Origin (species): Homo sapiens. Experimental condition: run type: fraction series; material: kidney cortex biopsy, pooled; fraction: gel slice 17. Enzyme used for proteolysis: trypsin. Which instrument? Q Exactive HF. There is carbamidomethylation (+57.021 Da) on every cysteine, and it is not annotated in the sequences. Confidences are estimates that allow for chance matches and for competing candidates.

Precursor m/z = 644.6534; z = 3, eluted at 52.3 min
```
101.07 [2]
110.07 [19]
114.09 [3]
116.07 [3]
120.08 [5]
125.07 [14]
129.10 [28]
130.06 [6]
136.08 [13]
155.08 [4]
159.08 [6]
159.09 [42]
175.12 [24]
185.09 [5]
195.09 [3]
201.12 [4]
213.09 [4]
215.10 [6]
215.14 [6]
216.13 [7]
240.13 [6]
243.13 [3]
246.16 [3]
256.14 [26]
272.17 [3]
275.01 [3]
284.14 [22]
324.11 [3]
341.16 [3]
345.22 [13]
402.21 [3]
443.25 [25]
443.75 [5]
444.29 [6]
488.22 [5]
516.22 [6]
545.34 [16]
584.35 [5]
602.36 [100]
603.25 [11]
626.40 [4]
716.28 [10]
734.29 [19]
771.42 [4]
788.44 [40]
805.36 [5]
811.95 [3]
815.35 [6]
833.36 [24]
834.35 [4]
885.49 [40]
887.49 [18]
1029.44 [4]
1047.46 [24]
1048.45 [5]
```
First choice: ASYGHSMVVDPWGTVVAR
Confidence in the match: confident
Modified residues: none
Chemical formula: C86H130N24O25S
Calculated monoisotopic mass: 1930.9360 Da
Mass error: +1.2 ppm
Intensity explained: 80%
Backbone bonds with an ion: 13 of 17
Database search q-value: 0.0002
Protein match: Deaminated glutathione amidase (NIT1, Q86X76)
Location: 267-284
Order taken from the database: A1-S2, Y3-H5, V9-D10
Marked peaks:
175.12 → y1 +R
246.16 → y2 +A
345.22 → y3 +V
444.29 → y4 +V
545.34 → y5 +T
602.36 → y6 +G
788.44 → y7 +W
885.49 → y8 +P
443.25 → y8^2+
159.08 → b2 +AS
516.22 → b5 +YGH
603.25 → b6 +S
734.29 → b7 +M
833.36 → b8 +V
1047.46 → b10 +VD
584.35 → y6-18
771.42 → y7-17
716.28 → b7-18
815.35 → b8-18
1029.44 → b10-18
488.22 → a5
805.36 → a8
185.09 → DP-28 internal
195.09 → GH internal
201.12 → TV internal
213.09 → DP internal
215.10 → VD internal
256.14 → PW-28 internal
284.14 → PW internal
341.16 → PWG internal
110.07 → imm. H
136.08 → imm. Y
159.09 → imm. W